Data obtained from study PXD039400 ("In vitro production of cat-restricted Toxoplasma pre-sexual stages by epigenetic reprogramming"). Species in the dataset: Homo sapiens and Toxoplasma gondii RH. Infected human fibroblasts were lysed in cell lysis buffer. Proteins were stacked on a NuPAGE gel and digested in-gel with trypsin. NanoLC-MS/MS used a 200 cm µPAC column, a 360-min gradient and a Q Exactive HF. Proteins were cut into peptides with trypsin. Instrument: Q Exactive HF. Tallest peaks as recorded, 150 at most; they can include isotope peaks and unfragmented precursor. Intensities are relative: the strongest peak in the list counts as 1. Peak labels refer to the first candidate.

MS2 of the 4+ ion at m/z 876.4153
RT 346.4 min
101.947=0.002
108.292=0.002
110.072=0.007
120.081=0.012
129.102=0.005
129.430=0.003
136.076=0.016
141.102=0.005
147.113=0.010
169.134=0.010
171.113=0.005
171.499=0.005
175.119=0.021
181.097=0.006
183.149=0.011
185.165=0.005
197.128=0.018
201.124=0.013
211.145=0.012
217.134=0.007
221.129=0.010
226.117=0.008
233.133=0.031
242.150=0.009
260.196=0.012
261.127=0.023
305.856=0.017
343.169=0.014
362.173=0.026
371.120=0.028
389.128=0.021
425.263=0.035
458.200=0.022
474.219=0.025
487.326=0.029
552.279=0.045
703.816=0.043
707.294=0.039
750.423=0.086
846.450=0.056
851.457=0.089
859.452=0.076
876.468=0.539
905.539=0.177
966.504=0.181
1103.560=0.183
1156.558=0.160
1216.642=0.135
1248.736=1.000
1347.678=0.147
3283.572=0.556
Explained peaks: 175.119 -> y1 +R, 425.263 -> y3 +LH, 750.423 -> y6 +PLD, 966.504 -> y8 +DT, 1103.560 -> y9 +H, 552.279 -> y9^2, 1216.642 -> y10 +L, 1347.678 -> y11 +M, 261.127 -> b2 +M(ox)L, 362.173 -> b3 +T, 197.128 -> b2-CH4SO, 233.133 -> a2, 110.072 -> immonium H, 120.081 -> immonium F, 136.076 -> immonium Y
Putative peptide: M(ox)LTPM(ox)EVAHSFVYQYYYMLHDTPLDLHR 85%; or something unlisted 15%
Formula: C160H232N38O45S3
Theoretical neutral mass: 3501.6196 Da
Precursor error: +3.6 ppm
Intensity explained: 24%
Taxon: Toxoplasma gondii
Neutral mass: 3501.632 Da
Order not fixed by the main ion series: M1-L2, P4-Y17, D21-T22, P23-D25, L26-H27
Likely also present: EGSDLPFVSLAFLGGLK [z=2] - 147.113 -> y1, 260.196 -> y2, 389.128 -> b4, 487.326 -> y5, 905.539 -> y9, 1248.736 -> y12